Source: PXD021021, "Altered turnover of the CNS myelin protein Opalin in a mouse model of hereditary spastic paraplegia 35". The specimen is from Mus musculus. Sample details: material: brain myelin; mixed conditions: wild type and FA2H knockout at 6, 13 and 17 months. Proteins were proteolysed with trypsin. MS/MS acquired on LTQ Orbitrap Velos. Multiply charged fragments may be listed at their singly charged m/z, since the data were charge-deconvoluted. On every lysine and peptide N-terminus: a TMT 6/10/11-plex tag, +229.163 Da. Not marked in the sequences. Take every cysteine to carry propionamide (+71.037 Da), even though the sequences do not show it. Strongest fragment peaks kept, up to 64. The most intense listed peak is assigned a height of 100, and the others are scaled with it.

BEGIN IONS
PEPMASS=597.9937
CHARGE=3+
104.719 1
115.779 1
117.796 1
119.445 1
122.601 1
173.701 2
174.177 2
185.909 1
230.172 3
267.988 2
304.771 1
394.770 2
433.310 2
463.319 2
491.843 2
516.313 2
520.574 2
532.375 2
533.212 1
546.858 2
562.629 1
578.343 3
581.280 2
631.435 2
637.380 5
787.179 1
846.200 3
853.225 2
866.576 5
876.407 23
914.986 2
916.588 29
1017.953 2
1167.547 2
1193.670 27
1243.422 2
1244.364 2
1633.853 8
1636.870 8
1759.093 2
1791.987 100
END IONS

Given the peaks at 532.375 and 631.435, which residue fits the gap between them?
That is a gap of 99.060, so it matches valine (V) (residue mass 99.068).

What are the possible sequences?
* CDLEDERVVGK | very high, 99%

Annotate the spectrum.
230.172 -> whole tag, 433.310 -> y(2), 516.313 -> y(7) 2+, 532.375 -> y(3), 581.280 -> b(7) 2+, 631.435 -> y(4), 637.380 -> y(9) 2+, 876.407 -> b(5), 916.588 -> y(6), 1791.987 -> precursor

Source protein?
Ras-related protein Rap-1A (Rap1a, P62835), residues 118 to 128; it is shared, with other genes numbering 2.

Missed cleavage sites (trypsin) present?
The enzyme failed to cut after R7, giving a count of 1.